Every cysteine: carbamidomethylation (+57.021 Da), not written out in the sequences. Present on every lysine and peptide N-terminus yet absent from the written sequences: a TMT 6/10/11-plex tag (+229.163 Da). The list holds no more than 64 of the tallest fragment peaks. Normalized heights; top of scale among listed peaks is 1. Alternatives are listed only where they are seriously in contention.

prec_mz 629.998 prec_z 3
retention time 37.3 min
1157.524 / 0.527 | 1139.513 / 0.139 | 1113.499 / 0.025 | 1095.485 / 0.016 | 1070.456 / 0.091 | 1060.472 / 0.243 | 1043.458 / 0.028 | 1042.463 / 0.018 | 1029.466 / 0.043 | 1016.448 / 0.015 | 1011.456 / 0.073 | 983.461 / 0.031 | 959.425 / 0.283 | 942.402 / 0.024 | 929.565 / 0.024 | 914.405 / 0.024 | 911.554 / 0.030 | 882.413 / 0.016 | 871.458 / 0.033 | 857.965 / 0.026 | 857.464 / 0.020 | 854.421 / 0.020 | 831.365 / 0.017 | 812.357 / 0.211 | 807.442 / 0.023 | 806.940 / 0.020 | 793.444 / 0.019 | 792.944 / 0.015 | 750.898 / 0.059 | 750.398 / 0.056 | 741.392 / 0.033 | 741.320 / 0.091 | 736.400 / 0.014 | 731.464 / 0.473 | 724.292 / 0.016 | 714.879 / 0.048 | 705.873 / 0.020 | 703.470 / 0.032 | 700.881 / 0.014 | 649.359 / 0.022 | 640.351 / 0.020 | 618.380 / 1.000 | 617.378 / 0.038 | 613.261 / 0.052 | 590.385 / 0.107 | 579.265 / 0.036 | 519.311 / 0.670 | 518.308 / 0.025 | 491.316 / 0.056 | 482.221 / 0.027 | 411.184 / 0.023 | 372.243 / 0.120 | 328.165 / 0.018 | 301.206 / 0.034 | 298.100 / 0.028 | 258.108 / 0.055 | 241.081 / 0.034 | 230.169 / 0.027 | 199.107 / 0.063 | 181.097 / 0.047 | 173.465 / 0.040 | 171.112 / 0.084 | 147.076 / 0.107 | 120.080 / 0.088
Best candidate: AAFVLPTFAQMALEQ with a sodium ion in place of a proton (+21.982 Da); the site is not settled
Certainty: 90%
Explained peaks:
120.080 → immonium F
147.076 → y1
171.112 → int. PT-CO
181.097 → int. PT-H2O
199.107 → int. PT
230.169 → tag ion
298.100 → y2
301.206 → b1
372.243 → b2
411.184 → y3
482.221 → y4
491.316 → a3
519.311 → b3
590.385 → a4
613.261 → y5
618.380 → b4
703.470 → a5
724.292 → y6-NH3
731.464 → b5
741.320 → y6
812.357 → y7
911.554 → b7-H2O
929.565 → b7
942.402 → y8-NH3
959.425 → y8
1042.463 → y9-H2O
1060.472 → y9
1139.513 → y10-H2O
1157.524 → y10

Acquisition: Biological source: Thermochaetoides thermophila. The proteins underwent trypsin digestion. Data were collected with HCD fragmentation on Q Exactive Plus.